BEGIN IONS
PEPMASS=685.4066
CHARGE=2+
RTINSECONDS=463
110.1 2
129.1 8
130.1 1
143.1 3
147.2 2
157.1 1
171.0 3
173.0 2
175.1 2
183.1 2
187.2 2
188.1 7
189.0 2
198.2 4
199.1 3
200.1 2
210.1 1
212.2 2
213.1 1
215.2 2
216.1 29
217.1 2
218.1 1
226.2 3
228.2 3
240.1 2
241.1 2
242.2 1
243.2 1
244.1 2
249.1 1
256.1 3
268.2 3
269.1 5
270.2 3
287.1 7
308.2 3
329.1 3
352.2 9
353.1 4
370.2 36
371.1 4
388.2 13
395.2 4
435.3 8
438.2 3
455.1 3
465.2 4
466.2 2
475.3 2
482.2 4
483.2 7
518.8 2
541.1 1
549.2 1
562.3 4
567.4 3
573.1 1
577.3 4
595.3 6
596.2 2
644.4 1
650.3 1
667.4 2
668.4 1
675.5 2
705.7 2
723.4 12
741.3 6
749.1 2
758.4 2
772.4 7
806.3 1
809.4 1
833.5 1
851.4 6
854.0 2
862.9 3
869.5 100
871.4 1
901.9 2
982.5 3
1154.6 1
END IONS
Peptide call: NTATIPPISSLKK (0.75); alternatively NTATIPPISLSKK (0.20)
Two adjacent residues could be the other way round.
Fragment ions, taking the likeliest candidate: 129.1 y1-H2O; 188.1 a2; 198.2 b2-H2O; 216.1 b2; 269.1 b3-H2O; 287.1 b3; 370.2 y3-H2O or b4-H2O; 388.2 b4 or y3; 435.3 y8++; 475.3 y4; 483.2 b5-H2O; 562.3 y5; 772.4 y7; 869.5 y8

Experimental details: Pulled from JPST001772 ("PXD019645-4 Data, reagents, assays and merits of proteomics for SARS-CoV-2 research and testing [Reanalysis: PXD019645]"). Digestion was done with trypsin. Note that the instrument was Orbitrap Fusion Lumos. Low-resolution MS/MS; allow 0.5 m/z on fragment masses.